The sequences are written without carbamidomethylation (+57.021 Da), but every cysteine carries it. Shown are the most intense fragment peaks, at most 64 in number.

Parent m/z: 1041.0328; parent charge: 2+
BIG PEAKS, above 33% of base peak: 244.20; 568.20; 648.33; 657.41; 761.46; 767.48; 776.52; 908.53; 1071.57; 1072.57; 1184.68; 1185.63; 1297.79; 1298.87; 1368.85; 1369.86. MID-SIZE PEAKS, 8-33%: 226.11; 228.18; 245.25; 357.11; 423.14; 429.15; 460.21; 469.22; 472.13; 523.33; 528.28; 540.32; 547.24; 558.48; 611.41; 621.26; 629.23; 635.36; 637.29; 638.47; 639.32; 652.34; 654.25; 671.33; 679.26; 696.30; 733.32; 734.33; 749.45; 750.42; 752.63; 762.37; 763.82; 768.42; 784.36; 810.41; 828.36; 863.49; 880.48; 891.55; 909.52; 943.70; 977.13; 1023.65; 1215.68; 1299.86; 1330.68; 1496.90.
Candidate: LNENNQALLYFLTSTDPK
Match confidence: confident, 99%
Mods: none | Theoretical neutral mass: 2080.0477 Da | Explained intensity: 50% | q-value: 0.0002 | Observed mass: 2080.051 Da | Residues whose order the peaks leave open: L1-N2, T15-D16, P17-K18
Matched peaks:
244.20  y2
460.21  y4
547.24  y5
648.33  y6
761.46  y7
908.53  y8
1071.57  y9
1184.68  y10
1297.79  y11
1368.85  y12
1496.90  y13
228.18  b2
357.11  b3
784.36  b7
226.11  y2-H2O
891.55  y8-NH3
568.20  b5-NH3
696.30  b6-NH3
880.48  b8-NH3
762.37  y7 13C
909.52  y8 13C
1072.57  y9 13C
1185.63  y10 13C
1369.86  y12 13C

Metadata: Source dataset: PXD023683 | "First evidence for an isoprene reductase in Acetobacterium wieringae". Sample conditions: organism: enrichment culture (Acetobacterium wieringae and Comamonas sp.); material: cells; medium: H2/bicarbonate minimal medium; treatment: isoprene; time: 10 days. Enzyme used for proteolysis: trypsin. Instrument = Orbitrap Fusion Lumos; fragmentation = HCD. The fragment scans are low resolution (about ±0.5 m/z).